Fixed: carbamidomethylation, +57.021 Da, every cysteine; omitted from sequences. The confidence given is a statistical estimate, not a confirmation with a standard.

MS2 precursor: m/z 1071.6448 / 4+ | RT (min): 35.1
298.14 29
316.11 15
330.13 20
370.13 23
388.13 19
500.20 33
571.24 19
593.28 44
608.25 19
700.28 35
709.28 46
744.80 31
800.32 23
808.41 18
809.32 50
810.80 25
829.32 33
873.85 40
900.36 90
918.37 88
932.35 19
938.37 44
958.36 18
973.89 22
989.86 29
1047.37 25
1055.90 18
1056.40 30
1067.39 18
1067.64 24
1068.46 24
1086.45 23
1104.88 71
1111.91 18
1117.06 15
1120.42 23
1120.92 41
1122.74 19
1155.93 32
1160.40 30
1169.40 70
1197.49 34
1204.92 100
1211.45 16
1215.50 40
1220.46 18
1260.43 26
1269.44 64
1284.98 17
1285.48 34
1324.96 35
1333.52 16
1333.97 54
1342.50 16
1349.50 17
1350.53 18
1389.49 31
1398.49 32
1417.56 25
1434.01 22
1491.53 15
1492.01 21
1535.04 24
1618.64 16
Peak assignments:
y(5) 593.28
y(7) +SK 808.41
y(11) 1333.52
y(14)(2+) +GDD 810.80
y(16)(2+) +NE 932.35
y(17)(2+) +D 989.86
y(18)(2+) +D 1047.37
y(19)(2+) +D 1104.88
y(20)(2+) +E 1169.40
y(21)(2+) +A 1204.92
y(22)(2+) +E 1269.44
y(23)(2+) +E 1333.97
y(24)(2+) +E 1398.49
y(25)(2+) +A 1434.01
y(26)(2+) +D 1491.53
y(27)(2+) +S 1535.04
y(30)(3+) +PAE 1122.74
y(36)(3+) 1342.50
b(3) +EEE 388.13
b(8) 918.37
b(10) +PA 1086.45
b(11) +E 1215.50
b(11)(2+) 608.25
b(13) +SD 1417.56
b(13)(2+) 709.28
b(14)(2+) +A 744.80
b(15)(2+) +E 809.32
b(16)(2+) +E 873.85
b(17)(2+) +E 938.37
b(18)(2+) +A 973.89
y(19)-H3PO4(2+) 1055.90
y(20)-H3PO4(2+) 1120.42
y(20)-H2O(2+) 1160.40
y(21)-H3PO4(2+) 1155.93
y(22)-H3PO4(2+) 1220.46
y(22)-H2O(2+) 1260.43
y(23)-H3PO4(2+) 1284.98
y(23)-H2O(2+) 1324.96
y(24)-H3PO4(2+) 1349.50
y(24)-H2O(2+) 1389.49
b(3)-H2O 370.13
b(7)-H2O 829.32
b(8)-H2O 900.36
b(10)-H2O 1068.46
b(11)-H2O 1197.49
b(13)-H2O(2+) 700.28
b(15)-H2O(2+) 800.32
p-NH3(4+) 1067.39
internal-PAE 298.14
internal-DAE 316.11
internal-AEE 330.13
internal-PAESD 500.20
internal-PAESDA 571.24
y(19)-H3PO4(2+) 13C 1056.40
p-NH3(4+) 13C 1067.64
y(20)-H3PO4(2+) 13C 1120.92
y(23)-H3PO4(2+) 13C 1285.48
Call: EEEESKDAPAESDAEEEAEDDDNEGDDS(ph)DNESKSEETK (90%); alternatively EEEESKDAPAESDAEEEAEDDDNEGDDSDNES(ph)KSEETK (5%)
Elemental formula: C161H244N43O92P
Mass error: +0.6 ppm
Cleavages seen: 20 of 37
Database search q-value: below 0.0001

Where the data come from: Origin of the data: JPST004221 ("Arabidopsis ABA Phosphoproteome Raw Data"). The sample derives from Arabidopsis thaliana. Experimental condition: strain: Col-0; genotype: wild type; material: shoot; treatment: abscisic acid (ABA); dose: 50 µM; time: 90 min; extract: phosphopeptide enrichment (HAMMOC). Proteolysis: trypsin. Note that the data were acquired on Q Exactive with HCD fragmentation.